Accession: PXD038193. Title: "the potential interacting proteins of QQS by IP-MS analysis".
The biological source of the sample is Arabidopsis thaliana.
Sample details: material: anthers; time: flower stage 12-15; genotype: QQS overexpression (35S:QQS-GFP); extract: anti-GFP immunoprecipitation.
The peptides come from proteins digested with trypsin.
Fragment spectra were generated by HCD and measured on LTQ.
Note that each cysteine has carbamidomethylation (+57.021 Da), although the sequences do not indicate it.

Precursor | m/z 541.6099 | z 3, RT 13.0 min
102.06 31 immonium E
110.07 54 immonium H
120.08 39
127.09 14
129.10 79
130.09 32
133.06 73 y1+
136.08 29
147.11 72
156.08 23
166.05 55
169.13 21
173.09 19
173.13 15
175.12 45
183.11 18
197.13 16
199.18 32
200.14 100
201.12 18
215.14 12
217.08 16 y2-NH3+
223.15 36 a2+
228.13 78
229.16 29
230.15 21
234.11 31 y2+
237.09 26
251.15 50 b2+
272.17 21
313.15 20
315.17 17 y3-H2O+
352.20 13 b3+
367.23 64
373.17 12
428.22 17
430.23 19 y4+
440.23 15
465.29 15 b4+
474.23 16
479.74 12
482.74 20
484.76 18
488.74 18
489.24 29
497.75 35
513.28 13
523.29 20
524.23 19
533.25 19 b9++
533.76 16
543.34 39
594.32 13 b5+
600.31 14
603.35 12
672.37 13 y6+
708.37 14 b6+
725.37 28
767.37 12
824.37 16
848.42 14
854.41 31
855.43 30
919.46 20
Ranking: {"HITLENNENKPVTN": "almost certain, 99%"}
Formula: C68H111N21O25
Theoretical neutral mass: 1621.8060 Da
Precursor error: +1.2 ppm
Explained intensity: 23%
Cleavages seen: 10 of 13
Observed mass: 1621.808 Da
Termini: one end was not made by the enzyme